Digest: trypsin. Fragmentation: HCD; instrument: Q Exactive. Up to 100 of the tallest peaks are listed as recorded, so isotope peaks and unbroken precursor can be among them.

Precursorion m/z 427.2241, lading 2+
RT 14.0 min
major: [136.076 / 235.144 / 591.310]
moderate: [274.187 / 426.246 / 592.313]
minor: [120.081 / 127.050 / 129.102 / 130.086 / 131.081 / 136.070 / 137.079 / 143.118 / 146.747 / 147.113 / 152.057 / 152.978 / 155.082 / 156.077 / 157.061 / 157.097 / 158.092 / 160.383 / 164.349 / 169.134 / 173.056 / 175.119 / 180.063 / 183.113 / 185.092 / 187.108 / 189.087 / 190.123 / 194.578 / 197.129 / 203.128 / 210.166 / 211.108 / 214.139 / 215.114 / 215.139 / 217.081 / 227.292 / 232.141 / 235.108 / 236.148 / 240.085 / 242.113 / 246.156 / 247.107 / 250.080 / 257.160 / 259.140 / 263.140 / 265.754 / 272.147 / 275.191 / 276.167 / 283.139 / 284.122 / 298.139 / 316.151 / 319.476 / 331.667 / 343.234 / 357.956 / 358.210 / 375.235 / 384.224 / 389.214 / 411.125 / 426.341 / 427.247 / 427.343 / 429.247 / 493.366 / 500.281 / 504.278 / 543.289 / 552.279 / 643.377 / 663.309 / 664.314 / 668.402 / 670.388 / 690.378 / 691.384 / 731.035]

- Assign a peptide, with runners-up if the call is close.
  - YVSEVTR | near certain, 99%

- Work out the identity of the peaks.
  [(175.119, "y1"), (276.167, "y2"), (375.235, "y3"), (504.278, "y4"), (591.310, "y5"), (690.378, "y6"), (263.140, "b2"), (158.092, "y1-NH3"), (259.140, "y2-NH3"), (358.210, "y3-NH3"), (235.144, "a2"), (187.108, "VS internal"), (189.087, "SE-CO internal"), (217.081, "SE internal"), (298.139, "VSE-H2O internal"), (316.151, "VSE internal"), (136.076, "imm Y"), (137.079, "imm Y 13C"), (236.148, "a2 13C"), (592.313, "y5 13C"), (691.384, "y6 13C")]